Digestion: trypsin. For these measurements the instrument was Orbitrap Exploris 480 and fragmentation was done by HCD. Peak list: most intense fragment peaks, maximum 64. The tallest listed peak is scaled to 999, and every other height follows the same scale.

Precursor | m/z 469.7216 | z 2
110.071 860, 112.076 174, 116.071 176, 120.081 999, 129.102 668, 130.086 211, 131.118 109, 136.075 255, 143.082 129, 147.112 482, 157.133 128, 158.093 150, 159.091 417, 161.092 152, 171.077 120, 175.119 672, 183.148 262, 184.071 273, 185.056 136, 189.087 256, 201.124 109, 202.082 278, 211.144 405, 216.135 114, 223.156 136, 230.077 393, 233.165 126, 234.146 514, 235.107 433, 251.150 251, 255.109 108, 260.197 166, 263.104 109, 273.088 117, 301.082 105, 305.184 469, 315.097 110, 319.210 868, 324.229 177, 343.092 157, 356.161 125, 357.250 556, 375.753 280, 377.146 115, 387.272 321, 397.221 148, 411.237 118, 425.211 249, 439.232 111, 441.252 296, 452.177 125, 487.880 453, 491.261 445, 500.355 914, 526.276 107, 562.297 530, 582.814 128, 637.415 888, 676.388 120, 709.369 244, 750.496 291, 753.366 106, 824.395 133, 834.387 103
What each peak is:
ion	m/z
immonium F	120.081
y1-H2O	129.102
y1-NH3	130.086
y1	147.112
immonium W	159.091
a2	202.082
y2-H2O	216.135
b2	230.077
y2	234.146
y3	305.184
b3	377.146
y4	491.261
y5	562.297
y6	709.369
y7	824.395
Match: NDFAWASK, very high, 99%
Theoretical neutral mass: 937.4294 Da
Matched intensity: 32%
Neutral mass: 937.429 Da
Order not fixed by the main ion series: none